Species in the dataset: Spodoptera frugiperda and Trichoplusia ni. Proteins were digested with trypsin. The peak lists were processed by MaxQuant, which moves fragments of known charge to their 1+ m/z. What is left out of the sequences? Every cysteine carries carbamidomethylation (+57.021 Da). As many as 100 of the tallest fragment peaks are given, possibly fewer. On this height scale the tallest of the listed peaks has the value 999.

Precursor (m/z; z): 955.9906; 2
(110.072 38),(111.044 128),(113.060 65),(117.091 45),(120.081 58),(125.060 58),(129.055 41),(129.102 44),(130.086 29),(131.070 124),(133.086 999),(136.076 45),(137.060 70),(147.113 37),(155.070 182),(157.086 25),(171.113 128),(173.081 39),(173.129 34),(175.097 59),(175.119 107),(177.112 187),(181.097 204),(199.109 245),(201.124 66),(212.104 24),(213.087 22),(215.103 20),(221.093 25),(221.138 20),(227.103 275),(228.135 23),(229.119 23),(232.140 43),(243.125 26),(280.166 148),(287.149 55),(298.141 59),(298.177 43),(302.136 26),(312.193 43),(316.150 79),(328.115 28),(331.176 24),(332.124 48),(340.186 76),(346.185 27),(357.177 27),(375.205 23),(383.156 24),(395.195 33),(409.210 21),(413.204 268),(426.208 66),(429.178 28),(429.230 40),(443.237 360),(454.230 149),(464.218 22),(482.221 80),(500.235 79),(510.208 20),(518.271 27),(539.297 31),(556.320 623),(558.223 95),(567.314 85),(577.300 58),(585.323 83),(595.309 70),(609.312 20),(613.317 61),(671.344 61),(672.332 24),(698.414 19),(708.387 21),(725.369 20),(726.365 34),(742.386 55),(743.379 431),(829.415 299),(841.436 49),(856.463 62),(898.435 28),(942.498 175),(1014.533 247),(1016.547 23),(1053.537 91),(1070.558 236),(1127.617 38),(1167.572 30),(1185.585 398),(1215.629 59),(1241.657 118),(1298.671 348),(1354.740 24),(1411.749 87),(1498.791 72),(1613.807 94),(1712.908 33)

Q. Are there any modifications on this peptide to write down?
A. None to report.

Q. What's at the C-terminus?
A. R (arginine).

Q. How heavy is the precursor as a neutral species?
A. Neutral mass = 2 × (m/z − 1.00728) = 1909.967 Da.

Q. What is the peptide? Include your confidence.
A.
* PTVDSLLDQLSADLPNGR (confidence 0.99)

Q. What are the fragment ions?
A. 171.11 is a2; 173.13 is int. TV-CO; 175.12 is y1; 181.10 is b2-H2O; 199.11 is b2; 201.12 is int. TV; 212.10 is int. PN; 215.10 is int. VD; 229.12 is int. LD; 232.14 is y2; 280.17 is b3-H2O; 298.14 is int. TVD-H2O; 298.18 is b3; 302.14 is int. VDS; 316.15 is int. TVD; 346.19 is y3; 357.18 is int. LDQ; 395.20 is b4-H2O; 413.20 is b4; 426.21 is y4-NH3; 443.24 is y4; 482.22 is b5-H2O; 500.24 is b5; 539.30 is y5-NH3; 556.32 is y5; 585.32 is a6; 595.31 is b6-H2O; 613.32 is b6; 671.34 is y6; 708.39 is b7-H2O; 725.37 is y7-NH3; 742.39 is y7; 829.42 is y8; 841.44 is b8; 942.50 is y9; 1053.54 is y10-NH3; 1070.56 is y10; 1167.57 is y11-H2O; 1185.59 is y11; 1298.67 is y12; 1411.75 is y13; 1498.79 is y14; 1613.81 is y15

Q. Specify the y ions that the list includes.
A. y1, y2, y3, y4, y5, y6, y7, y8, y9, y10, y11, y12, y13, y14 and y15.

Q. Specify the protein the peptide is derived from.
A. Paxillin isoform X1 (LOC118267284, A0A9R0EJ27, Spodoptera frugiperda), residues 239 to 256 (not unique: other genes encoding it, 1).